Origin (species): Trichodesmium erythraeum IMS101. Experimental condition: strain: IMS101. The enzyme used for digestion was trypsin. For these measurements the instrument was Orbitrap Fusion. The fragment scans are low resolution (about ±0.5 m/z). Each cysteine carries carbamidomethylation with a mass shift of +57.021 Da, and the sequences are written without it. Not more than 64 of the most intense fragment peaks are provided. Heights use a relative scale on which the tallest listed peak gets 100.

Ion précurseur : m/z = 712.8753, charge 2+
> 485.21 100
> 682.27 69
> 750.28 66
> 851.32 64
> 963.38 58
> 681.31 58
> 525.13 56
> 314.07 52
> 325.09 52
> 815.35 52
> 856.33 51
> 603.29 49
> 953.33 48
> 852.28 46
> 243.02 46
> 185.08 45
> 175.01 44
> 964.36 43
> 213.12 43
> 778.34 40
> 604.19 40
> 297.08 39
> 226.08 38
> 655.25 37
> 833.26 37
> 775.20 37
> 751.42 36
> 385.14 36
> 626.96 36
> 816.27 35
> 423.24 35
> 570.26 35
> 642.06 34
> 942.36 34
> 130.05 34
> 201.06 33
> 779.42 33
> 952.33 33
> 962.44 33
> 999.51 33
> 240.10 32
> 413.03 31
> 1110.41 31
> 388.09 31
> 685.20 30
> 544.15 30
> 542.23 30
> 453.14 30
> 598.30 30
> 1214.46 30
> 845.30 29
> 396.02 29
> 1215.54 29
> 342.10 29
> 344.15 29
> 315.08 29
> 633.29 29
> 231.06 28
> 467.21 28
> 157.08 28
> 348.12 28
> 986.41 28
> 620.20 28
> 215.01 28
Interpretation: IPDTFTFSQQLK
Confidence: 0.90
Also possible: n/a
Mods: none
Chemical formula: C66H101N15O20
Precursor mass error: +0.9 ppm
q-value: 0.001
Order taken from the database: I1-P2, D3-F5, S8-Q9, Q10-K12
Annotated peaks:
388.09  y3
603.29  y5
750.28  y6
751.42  y6 M+1
851.32  y7
1214.46  y10